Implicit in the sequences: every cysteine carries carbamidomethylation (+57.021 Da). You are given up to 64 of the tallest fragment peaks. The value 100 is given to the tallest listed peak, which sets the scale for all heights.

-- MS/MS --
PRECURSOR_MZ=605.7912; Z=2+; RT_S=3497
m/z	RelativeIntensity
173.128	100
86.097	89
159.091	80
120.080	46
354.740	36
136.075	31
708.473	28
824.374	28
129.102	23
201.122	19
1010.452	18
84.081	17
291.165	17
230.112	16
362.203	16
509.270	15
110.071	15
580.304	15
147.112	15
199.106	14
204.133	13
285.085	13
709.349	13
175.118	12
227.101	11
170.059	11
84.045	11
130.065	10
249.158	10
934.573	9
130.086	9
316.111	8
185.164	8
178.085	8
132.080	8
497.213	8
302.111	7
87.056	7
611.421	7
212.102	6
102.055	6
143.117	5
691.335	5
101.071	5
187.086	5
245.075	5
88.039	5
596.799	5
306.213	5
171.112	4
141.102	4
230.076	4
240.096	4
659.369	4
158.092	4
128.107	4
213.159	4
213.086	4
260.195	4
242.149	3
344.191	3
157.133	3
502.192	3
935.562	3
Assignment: SLWDEAFASGK
Match confidence: 0.99
Other candidates: -
Modified residues: none
Calculated monoisotopic mass: 1209.5666 Da
Mass error: +1.0 ppm
Backbone bonds with an ion: 9 of 10
Source protein: Cupin (PTTT1_LOCUS54468, A0A8J9T816)
Species: Phaeodactylum tricornutum
Measured neutral mass: 1209.568 Da
What each peak is:
84.05: immonium E-H2O
84.08: immonium K-NH3
86.10: immonium L/I
88.04: immonium D
102.06: immonium E
120.08: immonium F
129.10: y1-H2O
130.09: y1-NH3
147.11: y1
159.09: immonium W
173.13: a2
201.12: b2
204.13: y2
245.08: int(DE)
291.17: y3
302.11: int(WD)
316.11: int(DEA)
344.19: y4-H2O
362.20: y4
497.21: y9-NH3++
502.19: int(WDEA)
509.27: y5
580.30: y6
691.34: y7-H2O
709.35: y7
824.37: y8
1010.45: y9

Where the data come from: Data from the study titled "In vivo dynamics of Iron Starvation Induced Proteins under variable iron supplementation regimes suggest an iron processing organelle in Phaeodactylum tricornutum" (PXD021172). The sample material stems from Phaeodactylum tricornutum. Enzyme used for proteolysis: trypsin. Mass spectrometer used: Q Exactive Plus.